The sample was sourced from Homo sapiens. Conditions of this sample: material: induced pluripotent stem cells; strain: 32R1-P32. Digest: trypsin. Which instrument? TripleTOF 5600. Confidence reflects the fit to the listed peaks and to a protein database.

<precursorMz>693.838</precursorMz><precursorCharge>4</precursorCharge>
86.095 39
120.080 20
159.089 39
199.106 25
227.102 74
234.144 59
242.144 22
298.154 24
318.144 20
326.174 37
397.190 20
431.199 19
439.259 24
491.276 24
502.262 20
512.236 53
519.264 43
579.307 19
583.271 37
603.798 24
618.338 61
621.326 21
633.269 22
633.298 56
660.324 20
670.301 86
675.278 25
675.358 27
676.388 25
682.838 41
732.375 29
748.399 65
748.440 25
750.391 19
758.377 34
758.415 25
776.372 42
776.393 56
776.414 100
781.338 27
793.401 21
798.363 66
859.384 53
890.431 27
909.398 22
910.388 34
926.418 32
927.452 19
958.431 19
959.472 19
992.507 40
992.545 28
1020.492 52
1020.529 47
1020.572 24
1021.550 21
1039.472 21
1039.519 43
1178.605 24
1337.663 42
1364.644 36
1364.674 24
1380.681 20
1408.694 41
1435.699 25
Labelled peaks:
234.14: y2 +SK
512.24: y4 +YD
583.27: y5 +A
670.30: y6 +S
798.36: y7 +Q
926.42: y8 +Q
1039.52: y9 +I
1364.67: y12 +PEV
682.84: y12^2
1435.70: y13 +A
519.26: b4
618.34: b5 +V
675.36: b6 +G
776.41: b7 +T
1020.53: b9 +PF
603.80: b10^2 +W
1337.66: b11 +M
1408.69: b12 +A
781.34: y7-17
909.40: y8-17
502.26: b9-17^2
660.32: b11-18^2
491.28: a4
1380.68: a12
199.11: int TP
227.10: int PE
326.17: int PEV
86.10: imm L/I
120.08: imm F
159.09: imm W
Putative IDs:
1) RNTFVGTPFWMAPEVIQQSAYDSK, 99%
Formula: C126H186N32O37S | Monoisotopic mass: 2771.3377 Da | Matched intensity: 54% | Cleavages seen: 15 of 23 | From protein: Serine/threonine-protein kinase 26 (STK26, Q9P289) | Taxon: Homo sapiens | Observed mass: 2771.323 Da